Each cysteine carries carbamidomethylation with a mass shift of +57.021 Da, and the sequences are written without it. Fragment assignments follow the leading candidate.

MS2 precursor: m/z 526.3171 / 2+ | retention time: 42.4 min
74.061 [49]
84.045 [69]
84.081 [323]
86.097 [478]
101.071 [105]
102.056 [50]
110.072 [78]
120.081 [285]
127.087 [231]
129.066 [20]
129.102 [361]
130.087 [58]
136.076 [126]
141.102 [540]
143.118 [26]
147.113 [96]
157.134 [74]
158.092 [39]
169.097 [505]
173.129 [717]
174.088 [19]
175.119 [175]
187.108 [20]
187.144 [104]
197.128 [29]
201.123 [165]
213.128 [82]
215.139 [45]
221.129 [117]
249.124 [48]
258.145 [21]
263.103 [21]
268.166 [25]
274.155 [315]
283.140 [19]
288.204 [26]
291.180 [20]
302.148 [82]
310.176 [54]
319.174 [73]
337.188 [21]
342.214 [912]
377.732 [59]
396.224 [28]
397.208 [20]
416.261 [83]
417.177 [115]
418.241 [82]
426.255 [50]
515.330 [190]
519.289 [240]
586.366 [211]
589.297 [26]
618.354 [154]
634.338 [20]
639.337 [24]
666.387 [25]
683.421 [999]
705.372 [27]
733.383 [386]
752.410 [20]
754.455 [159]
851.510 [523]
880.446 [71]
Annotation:
* 175.119 = y1 +R
* 288.204 = y2 +I
* 416.261 = y3 +Q
* 515.330 = y4 +V
* 586.366 = y5 +A
* 683.421 = y6 +P
* 342.214 = y6^2+
* 754.455 = y7 +A
* 377.732 = y7^2+
* 851.510 = y8 +P
* 426.255 = y8^2+
* 201.123 = b2 +TV
* 158.092 = y1-NH3
* 666.387 = y6-NH3
* 519.289 = b6-H2O
* 618.354 = b7-H2O
* 74.061 = a1
* 173.129 = a2
* 141.102 = internal PA-CO
* 169.097 = internal PA
* 197.128 = internal VP
* 268.166 = internal VPA
* 337.188 = internal PAPA
* 396.224 = internal PAVQ
* 84.045 = imm. Q-NH3
* 86.097 = imm. L/I
* 101.071 = imm. Q
Match: TVPAPAVQIR [confident, 99%]
Modifications: none
Elemental formula: C47H82N14O13
Mass error: +1.0 ppm
Precursor neutral mass: 1050.620 Da
Residues the ladder does not order: T1-V2

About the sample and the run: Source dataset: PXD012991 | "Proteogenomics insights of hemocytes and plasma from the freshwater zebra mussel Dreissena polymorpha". The sample under study is from Dreissena polymorpha. Enzyme used for proteolysis: trypsin. For these measurements the instrument was Q Exactive.